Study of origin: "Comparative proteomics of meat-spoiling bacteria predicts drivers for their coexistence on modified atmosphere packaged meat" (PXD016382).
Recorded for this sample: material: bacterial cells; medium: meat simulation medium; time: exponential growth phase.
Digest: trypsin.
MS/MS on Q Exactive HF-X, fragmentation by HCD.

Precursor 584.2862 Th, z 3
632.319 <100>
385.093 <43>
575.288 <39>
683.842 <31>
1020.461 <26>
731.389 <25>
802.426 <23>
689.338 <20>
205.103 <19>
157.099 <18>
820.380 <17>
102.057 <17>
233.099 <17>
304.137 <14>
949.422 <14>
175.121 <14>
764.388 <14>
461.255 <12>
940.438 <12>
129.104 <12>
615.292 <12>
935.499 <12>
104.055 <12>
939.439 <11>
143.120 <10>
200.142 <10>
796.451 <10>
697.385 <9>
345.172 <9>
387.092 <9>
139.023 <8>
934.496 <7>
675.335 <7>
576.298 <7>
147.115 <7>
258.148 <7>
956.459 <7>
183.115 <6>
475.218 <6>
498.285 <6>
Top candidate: KGEM(+15.99)INMEAVGNGQTR
Reliability: near certain
Not ruled out: none
Modified residues: oxidation on M4; Elemental formula: C69H119N23O26S2; Error: +13.1 ppm; Bond coverage: 8 of 15; From protein: Large ribosomal subunit assembly factor BipA (typA, A0AB35FWT7); Protein positions: 427-442; Taxon: Leuconostoc gelidum; Observed mass: 1749.837 Da
Peak labels:
632.319 <100> y6
385.093 <43> ?
575.288 <39> b5
683.842 <31> ?
1020.461 <26> b9
731.389 <25> y7
802.426 <23> y8
689.338 <20> b6
205.103 <19> ?
157.099 <18> internal-VG
820.380 <17> b7
102.057 <17> imm E
233.099 <17> ?
304.137 <14> ?
949.422 <14> b8
175.121 <14> y1
764.388 <14> ?
461.255 <12> y4
940.438 <12> ?
129.104 <12> internal-VG-28
615.292 <12> y6-17
935.499 <12> ?
104.055 <12> imm M
939.439 <11> ?
143.120 <10> ?
200.142 <10> ?
796.451 <10> ?
697.385 <9> ?
345.172 <9> b6^2+
387.092 <9> ?
139.023 <8> ?
934.496 <7> ?
675.335 <7> ?
576.298 <7> ?
147.115 <7> ?
258.148 <7> ?
956.459 <7> b9-64
183.115 <6> ?
475.218 <6> b8^2+
498.285 <6> ?